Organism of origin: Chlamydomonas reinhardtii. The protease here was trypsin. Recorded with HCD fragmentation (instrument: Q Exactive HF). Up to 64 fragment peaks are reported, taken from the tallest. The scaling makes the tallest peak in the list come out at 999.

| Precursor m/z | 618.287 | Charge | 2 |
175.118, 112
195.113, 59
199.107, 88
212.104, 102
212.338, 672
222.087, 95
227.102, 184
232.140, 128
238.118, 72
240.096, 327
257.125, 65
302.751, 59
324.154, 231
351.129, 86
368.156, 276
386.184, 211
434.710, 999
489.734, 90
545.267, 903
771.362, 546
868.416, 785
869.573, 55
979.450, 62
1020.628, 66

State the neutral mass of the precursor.
With 1.00728 as the proton mass, (m/z − 1.00728) × 2 = 1234.559 Da.

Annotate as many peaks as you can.
mz,ion
175.12,y1 +R
232.14,y2 +G
545.27,y5 +PSE
771.36,y7 +PE
386.18,y7 2+
868.42,y8 +P
434.71,y8 2+
240.10,b2 +[-17.0265]-QQ
368.16,b3 +Q
979.45,y9-NH3
489.73,y9-H2O 2+
222.09,b2-H2O
351.13,b3-NH3
212.10,a2
195.11,internal-PP
199.11,internal-PE-CO
227.10,internal-PE
257.13,internal-QQ
324.15,internal-PPE

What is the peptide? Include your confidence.
[-17.0265]-QQQPPEPSEGR
Estimated confidence: firm, 99%

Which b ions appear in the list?
b2 and b3.

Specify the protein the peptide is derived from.
RecQ-mediated genome instability protein 1 (CHLRE_16g653000v5, A0A2K3CSY7), residues 655 to 665.